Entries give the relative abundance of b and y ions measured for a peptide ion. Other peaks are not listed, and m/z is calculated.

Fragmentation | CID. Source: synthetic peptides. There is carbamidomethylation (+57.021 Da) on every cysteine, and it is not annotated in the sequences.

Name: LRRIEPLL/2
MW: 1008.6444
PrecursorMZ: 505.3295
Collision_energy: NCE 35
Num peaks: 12
245.186 30 y2
270.192 50 b2
334.714 470 b5++
342.239 120 y3
383.240 50 b6++
426.294 90 b3
439.782 140 b7++
448.787 999 y7++
471.281 10 y4
539.378 50 b4
668.420 100 b5
740.466 50 y6

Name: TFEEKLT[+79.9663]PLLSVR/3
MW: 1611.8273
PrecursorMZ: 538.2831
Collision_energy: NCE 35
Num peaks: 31
175.119 60 y1
181.113 10 y3++
249.123 280 b2
274.187 20 y2
294.197 30 y5++
318.155 20 b5++
342.724 210 y6++
361.219 130 y3
374.697 50 b6++
378.166 60 b3
433.231 80 y7++
465.204 340 b7++
474.303 470 y4
489.773 490 y8++
507.209 220 b4
513.731 50 b8++
553.820 50 y9++
570.273 60 b9++
587.388 40 y5
618.342 150 y10++
626.815 40 b10++
635.304 50 b5
670.331 40 b11++
682.863 999 y11++
684.440 220 y6
748.388 70 b6
756.397 180 y12++
865.454 20 y7
929.402 50 b7
978.538 50 y8
1026.454 10 b8

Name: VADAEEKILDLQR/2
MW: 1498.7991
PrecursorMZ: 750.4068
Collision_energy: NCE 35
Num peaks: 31
286.140 61 b3
303.178 91 y2
357.177 61 b4
372.182 61 b7++
379.232 61 y6++
416.262 939 y3
428.724 61 b8++
485.266 61 b9++
486.219 182 b5
507.801 121 y8++
531.289 545 y4
542.780 61 b10++
572.322 61 y9++
599.322 30 b11++
607.841 666 y10++
615.262 303 b6
644.373 999 y5
663.351 91 b12++
665.354 575 y11++
700.873 242 y12++
743.357 212 b7
757.457 696 y6
856.441 484 b8
885.552 454 y7
969.525 272 b9
1014.594 515 y8
1084.552 515 b10
1143.637 151 y9
1197.636 91 b11
1214.674 61 y10
1325.695 121 b12

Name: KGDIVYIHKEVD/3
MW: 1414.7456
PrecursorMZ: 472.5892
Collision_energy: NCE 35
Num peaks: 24
233.113 71 y2
301.151 48 b3
314.158 404 y5++
338.687 48 b6++
370.701 262 y6++
395.229 48 b7++
414.235 143 b4
452.232 333 y7++
463.758 238 b8++
490.251 262 y4
501.766 71 y8++
513.303 333 b5
527.806 166 b9++
558.308 262 y9++
592.327 262 b10++
615.822 119 y10++
627.310 904 y5
641.861 738 b11++
644.333 999 y11++
676.366 452 b6
740.394 214 y6
789.451 143 b7
903.457 190 y7
926.509 48 b8

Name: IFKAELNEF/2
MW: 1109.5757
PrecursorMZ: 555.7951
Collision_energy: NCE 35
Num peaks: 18
166.086 170 y1
261.160 255 b2
295.129 138 y2
389.255 128 b3
409.172 255 y3
425.719 159 y7++
460.292 170 b4
473.256 893 b8++
499.253 74 y8++
522.256 287 y4
589.334 372 b5
651.298 106 y5
702.419 521 b6
722.336 234 y6
816.461 298 b7
850.430 999 y7
945.504 765 b8
997.499 149 y8

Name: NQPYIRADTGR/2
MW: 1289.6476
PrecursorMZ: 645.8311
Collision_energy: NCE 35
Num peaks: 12
243.109 30 b2
333.188 639 y3
448.215 20 y4
519.252 40 y5
524.780 200 y9++
588.810 40 y10++
616.309 20 b5
772.410 30 b6
843.447 10 b7
958.474 999 b8
1048.553 50 y9
1116.543 40 b10

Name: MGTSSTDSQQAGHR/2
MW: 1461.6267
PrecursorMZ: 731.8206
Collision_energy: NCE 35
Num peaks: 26
369.199 527 y3
377.149 83 b4
392.196 111 y7++
440.236 444 y4
543.750 333 y10++
565.229 55 b6
568.295 444 y5
587.266 389 y11++
637.790 611 y12++
644.765 83 b13++
666.300 444 y13++
680.256 472 b7
696.354 83 y6
767.288 139 b8
783.386 999 y7
895.346 55 b9
898.413 694 y8
999.460 721 y9
1023.405 139 b10
1086.492 500 y10
1094.442 111 b11
1151.463 55 b12
1173.524 111 y11
1274.572 28 y12
1288.522 361 b13
1331.594 55 y13